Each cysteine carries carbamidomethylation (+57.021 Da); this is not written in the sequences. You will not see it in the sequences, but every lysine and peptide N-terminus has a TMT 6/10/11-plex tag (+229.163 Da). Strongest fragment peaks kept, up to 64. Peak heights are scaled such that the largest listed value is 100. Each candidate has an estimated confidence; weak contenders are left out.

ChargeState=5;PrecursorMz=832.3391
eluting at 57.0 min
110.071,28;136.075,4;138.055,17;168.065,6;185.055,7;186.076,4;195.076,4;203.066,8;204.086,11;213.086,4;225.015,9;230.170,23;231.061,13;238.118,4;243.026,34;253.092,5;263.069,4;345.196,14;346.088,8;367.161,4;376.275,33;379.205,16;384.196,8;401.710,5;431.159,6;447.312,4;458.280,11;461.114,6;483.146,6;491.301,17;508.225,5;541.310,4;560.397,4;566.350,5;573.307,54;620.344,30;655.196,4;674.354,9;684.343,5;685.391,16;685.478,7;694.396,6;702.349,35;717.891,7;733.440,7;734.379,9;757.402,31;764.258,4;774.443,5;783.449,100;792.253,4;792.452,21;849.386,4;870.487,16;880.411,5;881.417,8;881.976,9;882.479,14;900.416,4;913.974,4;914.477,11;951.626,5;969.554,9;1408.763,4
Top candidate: DLDEM[+15.9949]DDDDDDDDVGDHDDDHPGM[+15.9949]EVVLHEDK
Posterior probability: 90%
PTMs: oxidation on M5 and oxidation on M24
Molecular formula: C161[13C]8H251N41[15N]2O75S2
Precursor mass error: -5.0 ppm
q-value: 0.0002
Protein match: 116 kDa U5 small nuclear ribonucleoprotein component (EFTUD2, Q15029)
Residues: 32-63
Organism: Homo sapiens
Order not fixed by the main ion series: D6-V26
What each peak is:
573.307 → b3+
702.349 → b4+
376.275 → y1+
757.402 → y4+
620.344 → y3+
110.071 → H immonium
230.170 → intact tag
491.301 → y2+
379.205 → y4++
870.487 → y5+
345.196 → b1+
458.280 → b2+
969.554 → y6+
674.354 → a4+
346.088 → internal-DDD
461.114 → internal-DDDD
431.159 → internal-PGM[+15.9949]E
483.146 → internal-DHDD
684.343 → b4-H2O+
849.386 → b5+
900.416 → b6-CH4SO+

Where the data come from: Derived from Homo sapiens. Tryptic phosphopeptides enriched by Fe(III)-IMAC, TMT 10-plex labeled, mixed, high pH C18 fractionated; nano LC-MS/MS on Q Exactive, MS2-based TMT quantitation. Sample conditions: material: biliary tract cancer cells; strain: KKU-100; time: 30 min; extract: Fe(III)-IMAC phosphopeptide enrichment. Cleaved with trypsin. The mass spectrometer used for acquisition was Q Exactive.